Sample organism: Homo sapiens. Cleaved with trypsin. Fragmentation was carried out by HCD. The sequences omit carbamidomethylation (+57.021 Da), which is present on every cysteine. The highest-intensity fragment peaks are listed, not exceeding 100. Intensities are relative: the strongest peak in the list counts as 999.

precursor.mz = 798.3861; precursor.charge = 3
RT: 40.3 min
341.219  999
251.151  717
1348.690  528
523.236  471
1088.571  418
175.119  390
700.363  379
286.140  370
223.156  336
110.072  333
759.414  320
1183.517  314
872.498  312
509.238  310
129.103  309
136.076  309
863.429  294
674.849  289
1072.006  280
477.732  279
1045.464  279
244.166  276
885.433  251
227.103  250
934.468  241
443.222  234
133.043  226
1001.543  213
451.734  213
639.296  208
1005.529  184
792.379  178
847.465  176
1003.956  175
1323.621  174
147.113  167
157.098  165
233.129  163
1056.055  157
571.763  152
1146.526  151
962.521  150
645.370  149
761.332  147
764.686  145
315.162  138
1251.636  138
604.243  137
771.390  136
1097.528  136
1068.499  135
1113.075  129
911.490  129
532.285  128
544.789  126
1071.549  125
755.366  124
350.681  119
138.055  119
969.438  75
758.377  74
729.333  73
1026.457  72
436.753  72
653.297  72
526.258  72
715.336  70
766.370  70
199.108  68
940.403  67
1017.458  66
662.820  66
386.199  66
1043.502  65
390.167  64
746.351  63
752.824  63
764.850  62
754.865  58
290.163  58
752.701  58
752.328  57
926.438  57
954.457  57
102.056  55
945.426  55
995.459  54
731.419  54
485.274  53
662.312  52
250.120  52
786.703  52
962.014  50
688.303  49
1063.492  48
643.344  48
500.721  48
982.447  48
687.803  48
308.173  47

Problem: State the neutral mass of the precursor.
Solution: 2392.136 Da. Working: subtract the proton mass 1.00728 from the m/z, then multiply by 3.

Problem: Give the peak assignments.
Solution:
| m/z | ion |
|---|---|
| 102.056 | imm(E) |
| 110.072 | imm(H) |
| 133.043 | imm(C(cam)) |
| 136.076 | imm(Y) |
| 175.119 | y1 |
| 223.156 | a2 |
| 251.151 | b2 |
| 290.163 | b3-H2O |
| 308.173 | b3 |
| 315.162 | b6^2 |
| 341.219 | int(INL) |
| 350.681 | b7^2 |
| 386.199 | b8^2 |
| 436.753 | y7^2 |
| 443.222 | b9^2 |
| 523.236 | b10^2 |
| 532.285 | y4 |
| 544.789 | y9^2 |
| 571.763 | b11^2 |
| 645.370 | y5 |
| 653.297 | b12^2 |
| 674.849 | y11^2 |
| 687.803 | b13-H2O^2 |
| 688.303 | b13-NH3^2 |
| 746.351 | y12-NH3^2 |
| 752.328 | b14-H2O^2 |
| 752.701 | y20^3 |
| 752.824 | b14-NH3^2 |
| 754.865 | y12^2 |
| 759.414 | y6 |
| 761.332 | b14^2 |
| 771.390 | b8 |
| 792.379 | precursor-H2O^3 |
| 872.498 | y7 |
| 885.433 | b9 |
| 926.438 | y16^2 |
| 1001.543 | y8 |
| 1043.502 | y18^2 |
| 1045.464 | b10 |
| 1063.492 | y19-NH3^2 |
| 1071.549 | y9-NH3 |
| 1072.006 | y19^2 |
| 1088.571 | y9 |
| 1251.636 | y10 |
| 1348.690 | y11 |

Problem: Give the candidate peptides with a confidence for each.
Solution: HLGPHSAANCPYSEINLNKDR
Certainty: 99%